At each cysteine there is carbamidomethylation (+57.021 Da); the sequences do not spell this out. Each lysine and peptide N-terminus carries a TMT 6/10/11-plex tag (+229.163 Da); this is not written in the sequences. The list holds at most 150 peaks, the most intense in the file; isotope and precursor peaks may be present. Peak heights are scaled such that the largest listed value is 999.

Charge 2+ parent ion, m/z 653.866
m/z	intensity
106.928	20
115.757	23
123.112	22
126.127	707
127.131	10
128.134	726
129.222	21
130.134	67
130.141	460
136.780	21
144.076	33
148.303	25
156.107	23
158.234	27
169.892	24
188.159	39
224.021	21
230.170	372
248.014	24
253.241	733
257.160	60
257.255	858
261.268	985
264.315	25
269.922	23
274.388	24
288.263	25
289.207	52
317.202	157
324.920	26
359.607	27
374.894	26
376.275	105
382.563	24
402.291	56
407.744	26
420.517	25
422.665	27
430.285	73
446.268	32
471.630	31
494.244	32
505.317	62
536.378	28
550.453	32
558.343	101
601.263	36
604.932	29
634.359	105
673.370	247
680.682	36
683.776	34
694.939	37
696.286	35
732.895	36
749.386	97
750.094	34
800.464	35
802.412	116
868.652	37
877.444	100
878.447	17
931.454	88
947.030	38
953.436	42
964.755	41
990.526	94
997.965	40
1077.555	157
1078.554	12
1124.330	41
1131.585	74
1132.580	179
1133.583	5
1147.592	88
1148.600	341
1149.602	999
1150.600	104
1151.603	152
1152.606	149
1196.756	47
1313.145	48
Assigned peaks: 376.275 y1, 505.317 y2, 634.359 y3, 749.386 y4, 877.444 y5, 990.526 y6, 317.202 b1, 430.285 b2, 558.343 b3, 673.370 b4, 802.412 b5, 931.454 b6, 289.207 a1, 402.291 a2, 230.170 intact tag, 126.127 tag reporter, 127.131 tag reporter, 128.134 tag reporter, 130.134 tag reporter, 130.141 tag reporter, 878.447 y5 isotope
Leading candidate: SIQDEEK
Probability correct: 0.50
Other contenders: SIDQEEK, probability 0.25
Measured neutral mass: 1305.717 Da

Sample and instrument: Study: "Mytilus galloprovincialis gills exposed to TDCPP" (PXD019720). Origin (species): Mytilus galloprovincialis. Recorded for this sample: run type: fraction series; material: gills; mixed conditions: control, solvent control (acetone) and TDCPP 10 µg/L at 7 and 28 days; extract: high pH reversed-phase peptide fraction; fraction: fraction 1. enzyme=trypsin. The mass spectrometer was LTQ Orbitrap Elite.